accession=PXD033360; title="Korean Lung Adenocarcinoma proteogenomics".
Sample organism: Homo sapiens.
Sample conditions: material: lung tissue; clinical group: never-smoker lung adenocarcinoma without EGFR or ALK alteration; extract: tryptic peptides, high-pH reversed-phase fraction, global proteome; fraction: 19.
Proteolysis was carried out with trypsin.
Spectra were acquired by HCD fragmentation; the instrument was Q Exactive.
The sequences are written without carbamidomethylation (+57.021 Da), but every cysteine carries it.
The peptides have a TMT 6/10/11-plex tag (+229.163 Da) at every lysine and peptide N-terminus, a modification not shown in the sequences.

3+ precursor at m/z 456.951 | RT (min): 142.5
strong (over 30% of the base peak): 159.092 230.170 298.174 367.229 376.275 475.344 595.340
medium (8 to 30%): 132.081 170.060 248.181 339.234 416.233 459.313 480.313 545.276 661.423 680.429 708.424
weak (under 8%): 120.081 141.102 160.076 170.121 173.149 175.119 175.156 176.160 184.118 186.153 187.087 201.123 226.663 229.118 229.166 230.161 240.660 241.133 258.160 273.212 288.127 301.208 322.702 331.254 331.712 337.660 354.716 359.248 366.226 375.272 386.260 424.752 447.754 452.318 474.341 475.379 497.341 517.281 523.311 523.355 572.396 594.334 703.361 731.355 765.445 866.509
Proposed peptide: HIEVWVK, 85%
Molecular formula: C60[13C]8H107N13[15N]2O14
Share of listed intensity explained: 56%
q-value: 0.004
Observed mass: 1367.831 Da
Order not shown by the fragments: E3-V4
Explained peaks: 159.092 (W immonium), 184.118 (b1^2), 201.123 (int. EV-28), 229.118 (int. EV), 230.170 (intact tag), 240.660 (b2^2), 322.702 (y3-17^2), 339.234 (a1), 354.716 (b4^2), 359.248 (y1-17), 367.229 (b1), 376.275 (y1), 447.754 (b5^2), 452.318 (a2), 475.344 (y2), 480.313 (b2), 661.423 (y3), 680.429 (a4), 708.424 (b4)